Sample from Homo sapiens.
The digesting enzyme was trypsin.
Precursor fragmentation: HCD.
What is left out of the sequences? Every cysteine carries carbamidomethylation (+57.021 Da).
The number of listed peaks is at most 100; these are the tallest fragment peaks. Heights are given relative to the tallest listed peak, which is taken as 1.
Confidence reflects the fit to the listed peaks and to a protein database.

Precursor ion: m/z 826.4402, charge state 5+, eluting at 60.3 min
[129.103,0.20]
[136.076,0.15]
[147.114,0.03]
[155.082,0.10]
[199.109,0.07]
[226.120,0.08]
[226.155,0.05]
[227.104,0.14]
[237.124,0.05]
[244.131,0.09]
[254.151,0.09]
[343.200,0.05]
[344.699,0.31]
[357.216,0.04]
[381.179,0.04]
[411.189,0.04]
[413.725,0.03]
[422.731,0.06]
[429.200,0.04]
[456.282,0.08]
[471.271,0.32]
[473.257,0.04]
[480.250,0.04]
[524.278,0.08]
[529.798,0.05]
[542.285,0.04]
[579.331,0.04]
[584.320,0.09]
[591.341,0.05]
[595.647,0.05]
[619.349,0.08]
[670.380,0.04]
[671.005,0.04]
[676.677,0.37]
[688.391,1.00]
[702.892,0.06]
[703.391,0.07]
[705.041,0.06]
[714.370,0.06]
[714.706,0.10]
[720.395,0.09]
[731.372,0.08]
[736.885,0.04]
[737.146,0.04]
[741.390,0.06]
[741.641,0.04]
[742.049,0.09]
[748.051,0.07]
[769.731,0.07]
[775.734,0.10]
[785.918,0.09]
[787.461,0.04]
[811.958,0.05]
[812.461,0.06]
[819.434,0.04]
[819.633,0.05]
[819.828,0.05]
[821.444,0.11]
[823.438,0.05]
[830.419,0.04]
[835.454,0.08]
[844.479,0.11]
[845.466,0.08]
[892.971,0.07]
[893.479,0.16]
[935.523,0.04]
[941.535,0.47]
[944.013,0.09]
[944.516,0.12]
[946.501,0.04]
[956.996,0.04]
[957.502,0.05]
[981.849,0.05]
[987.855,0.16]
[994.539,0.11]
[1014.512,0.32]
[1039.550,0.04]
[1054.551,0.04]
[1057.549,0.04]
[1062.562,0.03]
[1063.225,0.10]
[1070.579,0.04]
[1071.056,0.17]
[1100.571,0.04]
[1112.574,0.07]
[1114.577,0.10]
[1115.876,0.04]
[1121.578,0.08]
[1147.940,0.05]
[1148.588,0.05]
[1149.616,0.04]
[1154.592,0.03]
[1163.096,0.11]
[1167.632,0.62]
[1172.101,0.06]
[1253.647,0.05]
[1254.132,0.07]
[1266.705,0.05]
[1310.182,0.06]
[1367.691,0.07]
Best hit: TDRETKLTLVFEHVDQDLTTYLDKVPEPGVPTETIK
Assignment confidence: 99%
Modifications: none
Precursor error: +8.0 ppm
Intensity explained: 77%
Protein match: Cyclin-dependent kinase 6 (CDK6, Q00534)
Observed mass: 4127.165 Da
Fragment ions: 688.39 y6+, 1167.63 y11+, 941.54 y9+, 676.68 b17+++, 471.27 y9++, 1014.51 b17++, 344.70 y6++, 129.10 y1-H2O+, 1071.06 b18++, 987.86 b25+++, 136.08 imm. Y, 227.10 PE internal, 944.52 y17++ M+1, 844.48 y8+, 994.54 y18++, 1163.10 b20-H2O++, 1063.23 b27+++, 1114.58 b29+++, 714.71 b18+++ M+1, 155.08 PG internal, 244.13 DK internal, 785.92 b13++, 584.32 y11++, 254.15 PGV internal, 944.01 y17++, 835.45 b14++, 731.37 b6+, 456.28 LDKV internal, 524.28 b13+++, 1121.58 b19++, 199.11 PT internal, 892.97 b15++, 1112.57 b19-H2O++, 1367.69 b23++, 748.05 b19+++, 1172.10 b20++, 812.46 y15++ M+1, 1310.18 b22++, 422.73 b7++, 714.37 b18+++, 957.50 b16++ M+1, 1266.71 y12+, 591.34 y5+, 595.65 b15+++, 529.80 b9++, 811.96 y15++, 343.20 DKV internal, 429.20 PTET internal, 787.46 y7+, 670.38 y6-H2O+, 1149.62 y11-H2O+, 357.22 LDK internal, 957.00 b16++, 473.26 b8++, 542.29 PTETI internal, 579.33 b10++, 480.25 PEPGV internal, 1070.58 y10+, 381.18 PEPG internal, 413.73 b7-H2O++, 147.11 y1+